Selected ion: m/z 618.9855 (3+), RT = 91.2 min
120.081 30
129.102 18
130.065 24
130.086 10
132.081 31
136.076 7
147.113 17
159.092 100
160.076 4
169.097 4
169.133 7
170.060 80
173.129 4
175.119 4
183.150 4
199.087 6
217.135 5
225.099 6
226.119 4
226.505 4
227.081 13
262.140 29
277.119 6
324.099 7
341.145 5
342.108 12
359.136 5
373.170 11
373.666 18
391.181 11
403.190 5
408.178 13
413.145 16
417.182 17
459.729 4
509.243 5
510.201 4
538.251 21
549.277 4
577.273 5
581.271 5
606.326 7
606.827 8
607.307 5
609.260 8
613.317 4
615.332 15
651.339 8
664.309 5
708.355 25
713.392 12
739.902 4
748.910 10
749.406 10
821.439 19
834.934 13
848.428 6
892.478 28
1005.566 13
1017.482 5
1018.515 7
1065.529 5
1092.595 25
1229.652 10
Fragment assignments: [(159.092, "Imm-W"), (120.081, "Imm-F"), (262.140, "y2"), (892.478, "y8"), (1092.595, "y10"), (708.355, "y6"), (538.251, "y4"), (821.439, "y7"), (129.102, "y1-18"), (147.113, "y1"), (615.332, "y11(2+)"), (834.934, "y16(2+)"), (1005.566, "y9"), (713.392, "y13(2+)"), (391.181, "y3"), (373.170, "y3-18"), (130.086, "y1-17"), (749.406, "y14(2+) M+1"), (1229.652, "y11"), (748.910, "y14(2+)"), (651.339, "y5"), (606.827, "y11-18(2+) M+1"), (606.326, "y11-18(2+)"), (225.099, "internal HS"), (277.119, "internal FE"), (359.136, "b3"), (341.145, "internal GDAP"), (739.902, "y14-18(2+)"), (169.097, "internal AP")]
Peptide call: WGDAPVHSIALGLFEDK
Certainty: secure, 99%
Alternative assignments: none in contention
Elemental formula: C86H127N21O25; Monoisotopic mass: 1853.9312 Da; Bonds covered: 14 of 16; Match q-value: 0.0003; Measured neutral mass: 1853.935 Da; Residues whose order the peaks leave open: G2-D3, P5-V6

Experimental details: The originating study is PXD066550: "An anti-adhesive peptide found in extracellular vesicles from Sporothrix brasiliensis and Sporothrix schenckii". The sample was obtained from Sporothrix sp. EVs lyophilized, bead-lysed in 8 M urea, reduced (DTT), alkylated (iodoacetamide), trypsin-digested, stage-tip desalted; nanoLC C18 90-min gradient on Orbitrap Exploris 480, DDA with HCD. enzyme=trypsin. Mass spectrometer: Orbitrap Exploris 480. Fragmentation method: HCD.